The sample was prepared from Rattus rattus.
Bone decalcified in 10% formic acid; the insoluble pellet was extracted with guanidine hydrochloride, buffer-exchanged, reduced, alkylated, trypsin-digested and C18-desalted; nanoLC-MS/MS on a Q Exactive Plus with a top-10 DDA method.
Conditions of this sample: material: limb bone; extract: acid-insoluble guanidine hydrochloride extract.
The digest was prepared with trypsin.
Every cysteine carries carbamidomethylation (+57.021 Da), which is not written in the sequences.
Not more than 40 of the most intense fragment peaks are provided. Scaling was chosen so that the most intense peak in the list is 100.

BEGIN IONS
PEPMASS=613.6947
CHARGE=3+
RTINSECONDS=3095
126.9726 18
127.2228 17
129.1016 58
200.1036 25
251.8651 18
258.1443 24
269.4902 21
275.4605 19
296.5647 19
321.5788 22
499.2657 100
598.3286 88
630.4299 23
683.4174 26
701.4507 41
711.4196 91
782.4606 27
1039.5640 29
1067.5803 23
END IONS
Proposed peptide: NRLDVLAQEVALLKEK (confidence 90%)
Theoretical neutral mass: 1838.0625 Da
Precursor mass error: -0.2 ppm
Matched intensity: 73%
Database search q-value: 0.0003
Interpreted peaks: y5 = 630.43; y6 = 701.45; b4 = 499.27; b5 = 598.33; b6 = 711.42; b7 = 782.46; b9 = 1039.56; y1-H2O = 129.10; y2-H2O = 258.14; AQ internal = 200.10